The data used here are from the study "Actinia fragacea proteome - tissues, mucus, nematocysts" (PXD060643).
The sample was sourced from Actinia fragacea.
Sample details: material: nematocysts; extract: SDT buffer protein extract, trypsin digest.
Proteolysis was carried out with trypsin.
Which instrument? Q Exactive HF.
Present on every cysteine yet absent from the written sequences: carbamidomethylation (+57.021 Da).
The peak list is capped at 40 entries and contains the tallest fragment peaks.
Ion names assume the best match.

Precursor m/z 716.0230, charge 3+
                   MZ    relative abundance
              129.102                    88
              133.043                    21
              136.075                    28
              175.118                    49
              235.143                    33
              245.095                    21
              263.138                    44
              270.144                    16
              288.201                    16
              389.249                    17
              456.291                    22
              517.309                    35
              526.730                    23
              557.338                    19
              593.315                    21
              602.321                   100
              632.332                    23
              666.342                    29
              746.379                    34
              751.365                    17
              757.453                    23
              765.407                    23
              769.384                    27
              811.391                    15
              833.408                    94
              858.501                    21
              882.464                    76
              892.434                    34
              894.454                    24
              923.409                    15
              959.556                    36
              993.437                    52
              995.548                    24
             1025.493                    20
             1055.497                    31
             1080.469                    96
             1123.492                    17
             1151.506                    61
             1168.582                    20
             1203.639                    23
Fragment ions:
- imm. C(cam), 133.043
- y1, 175.118
- y2, 288.201
- y3, 389.249
- y4, 517.309
- y5, 632.332
- y6, 746.379
- b8-18, 751.365
- b8, 769.384
- y7, 833.408
- b9, 882.464
- y8, 993.437
- b10, 995.548
- y9, 1080.469
- y10, 1151.506
Candidate sequences:
1. VKPNADGSLLASCSNDQTIR - near certain, 98%
Modifications: only the fixed ones | Chemical formula: C87H148N28O33S | Theoretical neutral mass: 2145.0484 Da | Mass error: -0.6 ppm | Backbone bonds with an ion: 12 of 19 | Order taken from the database: V1-S8
Likely also present: NHVCIGGGQEAMEVTTTSTR (3+, m/z 716.66): y6 666.342, y7 765.407, y8 894.454, b9 923.409, y9 1025.493, b11 1123.492